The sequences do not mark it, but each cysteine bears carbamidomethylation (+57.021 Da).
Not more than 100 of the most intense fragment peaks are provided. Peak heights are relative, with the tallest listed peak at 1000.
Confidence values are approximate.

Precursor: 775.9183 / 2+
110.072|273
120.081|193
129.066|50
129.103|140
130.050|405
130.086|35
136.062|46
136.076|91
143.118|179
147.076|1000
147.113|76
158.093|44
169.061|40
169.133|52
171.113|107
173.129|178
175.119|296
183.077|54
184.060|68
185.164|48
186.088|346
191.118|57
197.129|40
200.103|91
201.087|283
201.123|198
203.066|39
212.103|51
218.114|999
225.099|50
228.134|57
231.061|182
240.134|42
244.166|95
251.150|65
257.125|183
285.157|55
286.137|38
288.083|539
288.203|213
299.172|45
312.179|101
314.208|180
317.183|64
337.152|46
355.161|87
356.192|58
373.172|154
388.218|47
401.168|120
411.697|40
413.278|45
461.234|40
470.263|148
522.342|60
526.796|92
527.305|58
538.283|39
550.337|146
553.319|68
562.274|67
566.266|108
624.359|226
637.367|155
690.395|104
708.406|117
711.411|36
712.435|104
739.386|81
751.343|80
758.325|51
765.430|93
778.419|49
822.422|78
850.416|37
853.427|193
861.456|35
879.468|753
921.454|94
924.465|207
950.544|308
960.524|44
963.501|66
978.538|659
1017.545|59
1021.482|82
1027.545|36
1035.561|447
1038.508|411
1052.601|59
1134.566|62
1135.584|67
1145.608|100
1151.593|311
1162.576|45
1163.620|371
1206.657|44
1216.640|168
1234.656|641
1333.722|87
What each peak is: {"147.076": "y(1)", "218.114": "y(2)", "317.183": "y(3)", "388.218": "y(4)", "201.123": "b(2)", "314.208": "b(3)", "413.278": "b(4)", "550.337": "b(5)", "637.367": "b(6)", "708.406": "b(7)", "765.430": "b(8)", "879.468": "b(10)", "978.538": "b(11)", "1035.561": "b(12)", "1163.620": "b(13)", "1234.656": "b(14)", "1333.722": "b(15)", "129.066": "y(1)-H2O", "130.050": "y(1)-NH3", "200.103": "y(2)-H2O", "201.087": "y(2)-NH3", "299.172": "y(3)-H2O", "690.395": "b(7)-H2O", "861.456": "b(10)-H2O", "960.524": "b(11)-H2O", "1017.545": "b(12)-H2O", "1145.608": "b(13)-H2O", "1216.640": "b(14)-H2O", "173.129": "a(2)", "522.342": "a(5)", "950.544": "a(11)", "1206.657": "a(14)", "143.118": "internal-AV-CO", "158.093": "internal-GQ-CO", "171.113": "internal-AV", "186.088": "internal-GQ", "225.099": "internal-HS", "257.125": "internal-GQA", "285.157": "internal-VGQ", "356.192": "internal-VGQA", "110.072": "immonium H"}
Leading candidate: SLLVHSAGGGVGQAVAQ
ID confidence: 99%
Modified residues: none
Calculated monoisotopic mass: 1549.8213 Da
Backbone bonds with an ion: 14 of 16
Order not shown by the fragments: S1-L2

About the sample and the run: The study covers Spodoptera frugiperda and Trichoplusia ni. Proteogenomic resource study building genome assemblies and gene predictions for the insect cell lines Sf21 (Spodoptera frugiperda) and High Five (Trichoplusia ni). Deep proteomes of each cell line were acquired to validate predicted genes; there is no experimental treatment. Sample details: strain: Sf21; material: cells; extract: tryptic peptides, high pH reversed-phase prefractionated; method: MaxQuant Andromeda peak list, HCD FTMS. Proteolytic enzyme: trypsin. These are deconvoluted peaks, so an ion of higher charge, the precursor included, can appear at its 1+ m/z.